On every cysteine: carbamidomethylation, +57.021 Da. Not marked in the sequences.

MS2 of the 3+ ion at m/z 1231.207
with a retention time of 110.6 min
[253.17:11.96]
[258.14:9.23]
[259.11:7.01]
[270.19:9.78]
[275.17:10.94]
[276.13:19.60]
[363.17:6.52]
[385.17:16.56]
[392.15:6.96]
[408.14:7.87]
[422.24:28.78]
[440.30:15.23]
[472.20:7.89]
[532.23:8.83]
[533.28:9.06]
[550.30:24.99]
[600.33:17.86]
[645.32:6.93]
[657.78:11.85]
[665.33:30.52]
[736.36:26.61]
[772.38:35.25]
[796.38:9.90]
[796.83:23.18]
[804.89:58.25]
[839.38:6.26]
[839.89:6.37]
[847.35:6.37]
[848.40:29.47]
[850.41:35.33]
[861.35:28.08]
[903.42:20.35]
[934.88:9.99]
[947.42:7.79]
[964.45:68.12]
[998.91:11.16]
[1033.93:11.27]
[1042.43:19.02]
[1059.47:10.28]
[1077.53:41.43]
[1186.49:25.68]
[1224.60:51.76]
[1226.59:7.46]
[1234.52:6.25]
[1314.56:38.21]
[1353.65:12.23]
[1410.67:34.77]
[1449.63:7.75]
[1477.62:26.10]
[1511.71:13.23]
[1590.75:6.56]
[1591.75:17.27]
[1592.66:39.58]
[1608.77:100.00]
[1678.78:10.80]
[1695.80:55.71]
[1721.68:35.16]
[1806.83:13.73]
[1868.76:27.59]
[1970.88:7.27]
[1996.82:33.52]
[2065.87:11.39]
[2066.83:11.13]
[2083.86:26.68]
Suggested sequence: LRGLCGDMN(-nh3)GEQYDEFQSPTGEFLNNADQFQK
Reliability: favoured
Observed mass: 3690.599 Da
Fragment matches:
[253.17:11.96] = b2-NH3
[258.14:9.23] = y2-NH3
[259.11:7.01] = none
[270.19:9.78] = b2
[275.17:10.94] = y2
[276.13:19.60] = int(FQ)
[363.17:6.52] = int(FQS)
[385.17:16.56] = int(PTGE)
[392.15:6.96] = int(DEF)
[408.14:7.87] = int(YDE)
[422.24:28.78] = y3
[440.30:15.23] = b4
[472.20:7.89] = none
[532.23:8.83] = none
[533.28:9.06] = y4-NH3
[550.30:24.99] = y4
[600.33:17.86] = b5
[645.32:6.93] = int(PTGEFL)
[657.78:11.85] = b12^2
[665.33:30.52] = y5
[736.36:26.61] = y6
[772.38:35.25] = b7
[796.38:9.90] = y14-NH3^2
[796.83:23.18] = b14^2
[804.89:58.25] = y14^2
[839.38:6.26] = none
[839.89:6.37] = y15-NH3^2
[847.35:6.37] = none
[848.40:29.47] = y15^2
[850.41:35.33] = y7
[861.35:28.08] = b15^2
[903.42:20.35] = b8
[934.88:9.99] = b16^2
[947.42:7.79] = y8-NH3
[964.45:68.12] = y8
[998.91:11.16] = b17^2
[1033.93:11.27] = b18-NH3^2
[1042.43:19.02] = b18^2
[1059.47:10.28] = none
[1077.53:41.43] = y9
[1186.49:25.68] = b11
[1224.60:51.76] = y10
[1226.59:7.46] = none
[1234.52:6.25] = b22^2
[1314.56:38.21] = b12
[1353.65:12.23] = y11
[1410.67:34.77] = y12
[1449.63:7.75] = a13
[1477.62:26.10] = b13
[1511.71:13.23] = y13
[1590.75:6.56] = y14-H2O
[1591.75:17.27] = y14-NH3
[1592.66:39.58] = b14
[1608.77:100.00] = y14
[1678.78:10.80] = y15-NH3
[1695.80:55.71] = y15
[1721.68:35.16] = b15
[1806.83:13.73] = y16-NH3
[1868.76:27.59] = b16
[1970.88:7.27] = none
[1996.82:33.52] = b17
[2065.87:11.39] = none
[2066.83:11.13] = b18-NH3
[2083.86:26.68] = b18

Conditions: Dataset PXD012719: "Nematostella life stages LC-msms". Sample organism: Nematostella vectensis. Proteins were subjected to digestion with trypsin. MS2 spectra: HCD, acquired on Q Exactive.